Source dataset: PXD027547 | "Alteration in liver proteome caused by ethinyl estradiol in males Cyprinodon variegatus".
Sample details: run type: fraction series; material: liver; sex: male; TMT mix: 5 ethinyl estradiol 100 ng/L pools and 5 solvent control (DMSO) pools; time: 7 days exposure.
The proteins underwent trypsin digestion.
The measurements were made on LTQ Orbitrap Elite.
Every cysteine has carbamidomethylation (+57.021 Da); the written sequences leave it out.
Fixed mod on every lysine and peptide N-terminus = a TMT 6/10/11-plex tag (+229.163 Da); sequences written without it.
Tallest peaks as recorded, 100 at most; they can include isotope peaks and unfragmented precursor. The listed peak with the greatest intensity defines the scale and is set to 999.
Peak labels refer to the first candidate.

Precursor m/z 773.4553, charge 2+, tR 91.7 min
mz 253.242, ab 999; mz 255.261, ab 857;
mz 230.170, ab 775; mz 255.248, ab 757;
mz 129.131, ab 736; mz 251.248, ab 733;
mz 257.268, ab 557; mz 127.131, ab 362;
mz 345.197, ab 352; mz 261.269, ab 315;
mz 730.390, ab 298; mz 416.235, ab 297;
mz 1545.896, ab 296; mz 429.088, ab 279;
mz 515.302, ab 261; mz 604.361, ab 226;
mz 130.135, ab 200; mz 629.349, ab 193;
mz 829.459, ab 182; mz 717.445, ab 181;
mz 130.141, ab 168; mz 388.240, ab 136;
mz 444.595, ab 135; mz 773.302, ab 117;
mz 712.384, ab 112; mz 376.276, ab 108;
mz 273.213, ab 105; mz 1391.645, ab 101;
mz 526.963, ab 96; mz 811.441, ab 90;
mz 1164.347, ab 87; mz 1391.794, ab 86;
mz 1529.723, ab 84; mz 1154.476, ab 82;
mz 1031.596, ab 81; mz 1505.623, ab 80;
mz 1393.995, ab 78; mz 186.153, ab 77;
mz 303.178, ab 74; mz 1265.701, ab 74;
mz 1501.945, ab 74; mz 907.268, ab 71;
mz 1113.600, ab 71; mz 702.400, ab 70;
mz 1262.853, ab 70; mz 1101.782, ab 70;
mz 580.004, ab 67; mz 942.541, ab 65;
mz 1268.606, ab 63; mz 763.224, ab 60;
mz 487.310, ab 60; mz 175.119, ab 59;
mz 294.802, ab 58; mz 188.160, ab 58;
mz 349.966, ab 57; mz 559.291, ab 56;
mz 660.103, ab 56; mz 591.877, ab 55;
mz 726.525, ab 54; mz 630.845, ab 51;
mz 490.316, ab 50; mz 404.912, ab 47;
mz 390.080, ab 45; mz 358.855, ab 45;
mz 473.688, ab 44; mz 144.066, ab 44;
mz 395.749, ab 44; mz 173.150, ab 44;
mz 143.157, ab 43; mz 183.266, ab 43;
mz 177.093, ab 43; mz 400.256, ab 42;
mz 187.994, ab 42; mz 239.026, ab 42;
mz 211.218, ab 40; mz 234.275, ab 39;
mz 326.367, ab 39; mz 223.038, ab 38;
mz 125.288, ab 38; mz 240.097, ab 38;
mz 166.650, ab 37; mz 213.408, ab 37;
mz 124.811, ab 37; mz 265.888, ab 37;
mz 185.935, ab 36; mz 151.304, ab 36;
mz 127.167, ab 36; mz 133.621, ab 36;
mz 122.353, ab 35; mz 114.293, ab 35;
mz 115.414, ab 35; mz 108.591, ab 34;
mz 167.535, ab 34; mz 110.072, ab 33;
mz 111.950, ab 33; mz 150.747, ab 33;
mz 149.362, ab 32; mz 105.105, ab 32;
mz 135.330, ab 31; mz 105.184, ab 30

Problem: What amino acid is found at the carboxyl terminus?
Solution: It is lysine (K).

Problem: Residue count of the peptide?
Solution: The peptide is 10 residues long.

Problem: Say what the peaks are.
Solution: reporter ion 127.131, reporter ion 129.131, reporter ion 130.135, reporter ion 130.141, whole tag 230.170, b1 345.197, y1 376.276, a2 388.240, b2 416.235, a3 487.310, y2 490.316, b3 515.302, y3 604.361, b4 629.349, a5 702.400, b5-18 712.384, y4 717.445, b5 730.390, b6-18 811.441, b6 829.459, b7 942.541, y7 1031.596, p 1545.896

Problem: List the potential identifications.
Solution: DAVNTVINNK
Chance of being right: 0.99

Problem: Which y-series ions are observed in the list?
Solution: y1, y2, y3, y4 and y7.

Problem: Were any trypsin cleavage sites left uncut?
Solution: Missed cleavages: none.

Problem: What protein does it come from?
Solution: UDP-glucuronosyltransferase (A0A3Q2D3P6), residues 426 to 435.

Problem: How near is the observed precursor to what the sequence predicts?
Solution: theoretical_mz=773.4537; error=+2.1 ppm.